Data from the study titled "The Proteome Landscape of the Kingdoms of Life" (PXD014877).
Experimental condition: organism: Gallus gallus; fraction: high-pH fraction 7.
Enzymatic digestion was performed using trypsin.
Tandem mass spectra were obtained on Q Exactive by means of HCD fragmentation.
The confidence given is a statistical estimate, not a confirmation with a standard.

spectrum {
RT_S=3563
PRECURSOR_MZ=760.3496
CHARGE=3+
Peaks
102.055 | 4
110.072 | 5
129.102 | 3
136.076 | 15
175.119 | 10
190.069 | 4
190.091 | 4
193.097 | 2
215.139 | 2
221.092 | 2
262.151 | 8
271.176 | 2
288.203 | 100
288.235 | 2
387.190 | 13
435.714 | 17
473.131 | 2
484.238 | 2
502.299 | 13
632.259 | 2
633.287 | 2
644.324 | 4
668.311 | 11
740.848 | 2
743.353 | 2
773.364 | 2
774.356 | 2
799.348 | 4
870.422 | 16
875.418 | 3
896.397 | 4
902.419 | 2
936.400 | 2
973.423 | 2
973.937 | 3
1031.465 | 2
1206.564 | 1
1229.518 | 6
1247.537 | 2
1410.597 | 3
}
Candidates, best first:
* GYLGPPHQGAPMHHMPGHDSR, probability 90%
Theoretical neutral mass: 2278.0273 Da | Precursor mass error: -0.1 ppm | Backbone bonds with an ion: 9 of 20 | Residues the ladder does not order: G1-Y2, G4-P5, P6-M12, P16-D19
Peak identities:
- 110.072: imm. H
- 136.076: imm. Y
- 175.119: y1+
- 193.097: a2+
- 221.092: b2+
- 262.151: y2+
- 668.311: y6+
- 740.848: b14++
- 799.348: y7+
- 896.397: y16++
- 936.400: y8+
- 973.423: y18++
- 1206.564: b12+